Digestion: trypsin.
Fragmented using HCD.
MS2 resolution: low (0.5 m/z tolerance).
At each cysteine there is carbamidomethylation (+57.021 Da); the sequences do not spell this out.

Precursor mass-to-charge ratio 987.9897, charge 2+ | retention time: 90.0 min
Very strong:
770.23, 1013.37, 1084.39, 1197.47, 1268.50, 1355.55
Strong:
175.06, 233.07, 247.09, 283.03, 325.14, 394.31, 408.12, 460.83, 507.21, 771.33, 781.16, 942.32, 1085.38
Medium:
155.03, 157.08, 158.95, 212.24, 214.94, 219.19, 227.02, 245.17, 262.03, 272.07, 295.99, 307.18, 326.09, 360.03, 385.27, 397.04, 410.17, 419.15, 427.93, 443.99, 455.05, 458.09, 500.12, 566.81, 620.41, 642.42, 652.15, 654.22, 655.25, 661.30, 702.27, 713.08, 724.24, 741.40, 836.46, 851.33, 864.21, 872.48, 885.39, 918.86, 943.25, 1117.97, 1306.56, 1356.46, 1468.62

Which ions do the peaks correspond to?
y1 at 175.06 | y7 at 770.23 | y8 at 885.39 | y9 at 942.32 | y10 at 1013.37 | y11 at 1084.39 | y12 at 1197.47 | y13 at 1268.50 | y14 at 1355.55 | y15 at 1468.62 | b2 at 247.09 | b3 at 394.31 | b4 at 507.21 | b5 at 620.41 | y1-H2O at 157.08 | y3-NH3 at 419.15 | a2 at 219.19 | y7 13C at 771.33 | y9 13C at 943.25 | y11 13C at 1085.38 | y14 13C at 1356.46

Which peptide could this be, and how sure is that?
VFFLLSALAAGDGGGYTCR (confident, 99%)

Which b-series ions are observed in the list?
b2, b3, b4 and b5.

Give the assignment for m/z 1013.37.
The ion y10 accounts for m/z 1013.37: the last 10 residues (AGDGGGYTCR), charge 1+.

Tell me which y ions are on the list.
y1, y7, y8, y9, y10, y11, y12, y13, y14 and y15.

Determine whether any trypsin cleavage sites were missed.
There are none.